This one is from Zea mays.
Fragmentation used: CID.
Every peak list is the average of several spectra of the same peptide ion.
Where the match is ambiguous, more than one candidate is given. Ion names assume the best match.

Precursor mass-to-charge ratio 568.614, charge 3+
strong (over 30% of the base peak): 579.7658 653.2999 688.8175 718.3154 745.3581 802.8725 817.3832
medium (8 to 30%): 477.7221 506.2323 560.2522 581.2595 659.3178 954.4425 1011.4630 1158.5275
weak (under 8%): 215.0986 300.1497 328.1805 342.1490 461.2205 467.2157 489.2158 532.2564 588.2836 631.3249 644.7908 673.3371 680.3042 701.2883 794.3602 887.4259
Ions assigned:
b2 215.0986
internal DIA 300.1497
b3 328.1805
internal FGH 342.1490
y3 467.2157
y7^2 477.7221
internal FFGH 489.2158
y8^2 506.2323
y9^2 579.7658
y4 581.2595
y10-NH3^2 644.7908
y10^2 653.2999
y11-NH3^2 680.3042
y11^2 688.8175
y5-NH3 701.2883
y5 718.3154
y12^2 745.3581
y13-NH3^2 794.3602
y13^2 802.8725
y6 817.3832
b8 887.4259
y7 954.4425
y8 1011.4630
y9 1158.5275
Hits:
1. VDIAFFGHVHNYER	99%
Calculated mass: 1702.8216 Da
Share of listed intensity explained: 92%
Cleavages seen: 11 of 13
Order taken from the database: Y12-R14